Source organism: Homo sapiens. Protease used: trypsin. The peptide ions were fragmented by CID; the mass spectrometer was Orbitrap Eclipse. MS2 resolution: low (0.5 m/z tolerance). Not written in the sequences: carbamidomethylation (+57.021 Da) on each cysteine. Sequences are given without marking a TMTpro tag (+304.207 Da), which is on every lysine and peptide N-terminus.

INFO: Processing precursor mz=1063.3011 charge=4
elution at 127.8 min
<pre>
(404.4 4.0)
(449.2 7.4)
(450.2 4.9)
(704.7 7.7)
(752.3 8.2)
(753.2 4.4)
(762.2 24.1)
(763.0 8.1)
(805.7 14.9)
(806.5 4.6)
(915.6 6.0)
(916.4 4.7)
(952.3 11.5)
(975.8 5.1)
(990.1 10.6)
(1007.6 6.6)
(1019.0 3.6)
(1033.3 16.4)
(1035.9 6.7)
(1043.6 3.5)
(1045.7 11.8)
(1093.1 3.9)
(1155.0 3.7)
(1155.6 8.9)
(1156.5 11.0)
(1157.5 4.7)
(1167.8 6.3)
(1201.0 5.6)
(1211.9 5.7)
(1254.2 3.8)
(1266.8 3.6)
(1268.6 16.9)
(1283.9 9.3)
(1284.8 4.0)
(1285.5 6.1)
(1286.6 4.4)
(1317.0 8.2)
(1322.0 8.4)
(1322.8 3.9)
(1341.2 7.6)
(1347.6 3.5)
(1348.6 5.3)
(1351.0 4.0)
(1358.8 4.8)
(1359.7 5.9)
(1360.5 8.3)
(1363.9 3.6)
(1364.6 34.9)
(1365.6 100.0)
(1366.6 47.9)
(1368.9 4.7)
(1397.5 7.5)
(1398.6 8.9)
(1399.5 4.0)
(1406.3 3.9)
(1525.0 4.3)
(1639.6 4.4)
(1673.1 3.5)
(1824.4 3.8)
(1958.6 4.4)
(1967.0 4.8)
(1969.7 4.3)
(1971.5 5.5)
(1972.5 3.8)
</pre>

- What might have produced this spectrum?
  {"VLCQGLKDSPCQLEALKLESCGVTSDNCR": "very strong, 99%"}

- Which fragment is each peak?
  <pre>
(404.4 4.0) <b1>
(449.2 7.4) <y3>
(450.2 4.9) <n/a>
(704.7 7.7) <b7(2+)>
(752.3 8.2) <y6>
(753.2 4.4) <y6 13C>
(762.2 24.1) <b8(2+)>
(763.0 8.1) <n/a>
(805.7 14.9) <b9(2+) or b4>
(806.5 4.6) <n/a>
(915.6 6.0) <y13(2+)>
(916.4 4.7) <n/a>
(952.3 11.5) <b17(3+)>
(975.8 5.1) <n/a>
(990.1 10.6) <n/a>
(1007.6 6.6) <y15(2+)>
(1019.0 3.6) <n/a>
(1033.3 16.4) <n/a>
(1035.9 6.7) <n/a>
(1043.6 3.5) <n/a>
(1045.7 11.8) <b13-18(2+)>
(1093.1 3.9) <n/a>
(1155.0 3.7) <b15(2+)>
(1155.6 8.9) <y10>
(1156.5 11.0) <n/a>
(1157.5 4.7) <n/a>
(1167.8 6.3) <n/a>
(1201.0 5.6) <n/a>
(1211.9 5.7) <n/a>
(1254.2 3.8) <n/a>
(1266.8 3.6) <n/a>
(1268.6 16.9) <n/a>
(1283.9 9.3) <n/a>
(1284.8 4.0) <n/a>
(1285.5 6.1) <n/a>
(1286.6 4.4) <n/a>
(1317.0 8.2) <n/a>
(1322.0 8.4) <n/a>
(1322.8 3.9) <n/a>
(1341.2 7.6) <n/a>
(1347.6 3.5) <n/a>
(1348.6 5.3) <n/a>
(1351.0 4.0) <n/a>
(1358.8 4.8) <n/a>
(1359.7 5.9) <n/a>
(1360.5 8.3) <n/a>
(1363.9 3.6) <n/a>
(1364.6 34.9) <y21(2+)>
(1365.6 100.0) <n/a>
(1366.6 47.9) <n/a>
(1368.9 4.7) <n/a>
(1397.5 7.5) <y12>
(1398.6 8.9) <n/a>
(1399.5 4.0) <n/a>
(1406.3 3.9) <n/a>
(1525.0 4.3) <n/a>
(1639.6 4.4) <n/a>
(1673.1 3.5) <n/a>
(1824.4 3.8) <n/a>
(1958.6 4.4) <b27(2+)>
(1967.0 4.8) <n/a>
(1969.7 4.3) <n/a>
(1971.5 5.5) <n/a>
(1972.5 3.8) <n/a>
</pre>

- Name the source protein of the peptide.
  Ribonuclease inhibitor (RNH1, P13489), residues 189 to 217.

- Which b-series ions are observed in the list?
  b1, b7, b8, b15, b17 and b27.

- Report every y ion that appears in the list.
  y3, y6, y10, y12, y13, y15 and y21.